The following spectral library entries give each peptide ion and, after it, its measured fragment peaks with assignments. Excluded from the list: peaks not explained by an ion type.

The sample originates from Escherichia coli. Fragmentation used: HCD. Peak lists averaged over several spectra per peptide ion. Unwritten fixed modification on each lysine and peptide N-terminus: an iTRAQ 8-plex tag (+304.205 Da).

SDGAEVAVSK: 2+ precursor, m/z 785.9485
305.211 32 tag ion
392.244 30 b1+
451.318 42 y1+
489.261 9 b2-H2O+
507.272 100 b2+
538.351 53 y2+
564.295 18 b3+
607.339 14 a4+
635.331 27 b4+
637.422 23 y3+
708.456 28 y4+
736.383 11 a5+
764.374 75 b5+
776.948 15 precursor-H2O++
807.528 13 y5+
835.452 5 a6+
863.443 49 b6+
934.480 58 b7+
1033.550 30 b8+
1064.625 25 y8+
1120.589 9 b9+
1179.662 12 y9+
How sure: almost certain, 99%

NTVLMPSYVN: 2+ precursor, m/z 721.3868
104.054 17 M immonium
133.062 33 y1+
136.077 100 Y immonium
232.130 17 y2+
305.211 18 tag ion
330.147 17 internal-PSY-H2O
348.157 16 internal-PSY
419.256 11 b1+
520.304 17 b2+
579.281 9 y5+
619.373 35 b3+
732.459 64 b4+
863.500 53 b5+
1005.510 10 y9-H2O+
1029.575 13 b7-H2O+
1047.590 9 b7+
How sure: almost certain, 99%

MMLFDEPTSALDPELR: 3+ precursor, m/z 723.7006
102.056 18 E immonium
104.053 7 M immonium
158.093 3 y1-NH3+
171.113 15 internal-PT-CO
175.120 18 y1+
181.098 9 internal-PT-H2O
199.108 11 internal-PT
227.103 9 internal-EP
245.077 8 internal-DE
263.104 9 internal-FD
271.177 5 y2-NH3+
288.204 28 y2+
305.210 9 tag ion
342.131 3 internal-DEP
376.188 4 internal-LFD
408.257 4 a1+
436.252 36 b1+
497.273 7 y4-NH3+
514.301 100 y4+
539.297 7 a2+
567.293 34 b2+
629.328 10 y5+
652.388 6 a3+
680.377 27 b3+
742.413 10 y6+
813.447 9 y7+
827.449 8 b4+
900.483 14 y8+
942.474 24 b5+
1001.531 10 y9+
1043.516 3 a6+
1071.517 21 b6+
1098.583 10 y10+
How sure: almost certain, 99%